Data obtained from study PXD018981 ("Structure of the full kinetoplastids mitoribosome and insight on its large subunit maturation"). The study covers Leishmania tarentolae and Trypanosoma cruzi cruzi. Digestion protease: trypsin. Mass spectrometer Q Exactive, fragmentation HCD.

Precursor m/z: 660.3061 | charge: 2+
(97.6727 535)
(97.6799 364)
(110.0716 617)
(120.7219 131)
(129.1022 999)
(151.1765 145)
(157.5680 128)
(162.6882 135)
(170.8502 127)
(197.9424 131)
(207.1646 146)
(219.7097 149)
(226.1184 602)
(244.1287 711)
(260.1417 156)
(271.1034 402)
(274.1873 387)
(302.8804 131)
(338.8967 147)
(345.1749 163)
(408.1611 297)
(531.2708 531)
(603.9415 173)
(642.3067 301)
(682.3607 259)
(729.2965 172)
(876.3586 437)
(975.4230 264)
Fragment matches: 244.13 = b2 | 110.07 = immonium H | 226.12 = b2-H2O | 876.36 = y7 | 271.10 = y2 | 408.16 = y3 | 975.42 = y8 | 729.30 = y6 | 345.17 = b3
Candidates, best first: {"DKTVFTGYHHD": 0.99}
Modified residues: none
Formula: C59H82N16O19
Calculated monoisotopic mass: 1318.5942 Da
Cleavages seen: 6 of 10
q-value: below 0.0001
Source protein: Uncharacterized protein (LtaPh_2830000, A0A640KL84)